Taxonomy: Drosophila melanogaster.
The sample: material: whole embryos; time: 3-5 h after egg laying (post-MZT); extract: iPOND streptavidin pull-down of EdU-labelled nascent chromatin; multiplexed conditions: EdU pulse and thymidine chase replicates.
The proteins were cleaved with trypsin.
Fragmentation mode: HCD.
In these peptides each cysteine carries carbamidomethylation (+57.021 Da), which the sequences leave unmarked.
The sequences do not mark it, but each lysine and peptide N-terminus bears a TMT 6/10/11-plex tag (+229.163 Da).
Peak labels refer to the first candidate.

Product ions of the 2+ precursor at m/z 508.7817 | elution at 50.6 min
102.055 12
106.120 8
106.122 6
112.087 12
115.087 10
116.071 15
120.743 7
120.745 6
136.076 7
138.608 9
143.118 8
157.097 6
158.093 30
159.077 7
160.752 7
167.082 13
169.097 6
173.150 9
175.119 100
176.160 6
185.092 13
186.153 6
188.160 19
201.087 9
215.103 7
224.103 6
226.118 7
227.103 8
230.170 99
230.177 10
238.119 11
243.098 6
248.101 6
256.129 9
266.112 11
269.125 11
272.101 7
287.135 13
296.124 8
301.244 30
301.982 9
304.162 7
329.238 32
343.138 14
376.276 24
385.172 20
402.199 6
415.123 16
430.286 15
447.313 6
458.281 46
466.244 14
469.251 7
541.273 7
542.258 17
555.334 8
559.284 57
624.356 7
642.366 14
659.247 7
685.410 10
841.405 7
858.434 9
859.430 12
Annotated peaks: {"imm. E": 102.055, "imm. R-17": 112.087, "PS-28 internal": 157.097, "y1-17": 158.093, "SA internal": 159.077, "PS-18 internal": 167.082, "y1": 175.119, "PS internal": 185.092, "AE internal": 201.087, "EP internal": 227.103, "whole tag": 230.170, "PSA-18 internal": 238.119, "PSA internal": 256.129, "y2-17": 287.135, "a1": 301.244, "y2": 304.162, "b1": 329.238, "EPSA internal": 385.172, "a2": 430.286, "b2": 458.281, "y5-18": 541.273, "y5-17": 542.258, "b3": 555.334, "y5": 559.284, "b4-18": 624.356, "b4": 642.366}
Top hit: VEPSAER (99%)
PTMs: only the fixed ones
Chemical formula: C40[13C]4H74N11[15N]O15
Precursor mass error: -1.2 ppm
Share of listed intensity explained: 63%
Cleavages seen: 6 of 6
Source protein: AP complex subunit beta (AP-1-2beta, Q24253)
Residues: 385-391
Taxon: Drosophila melanogaster
Measured neutral mass: 1015.549 Da
Order not shown by the fragments: none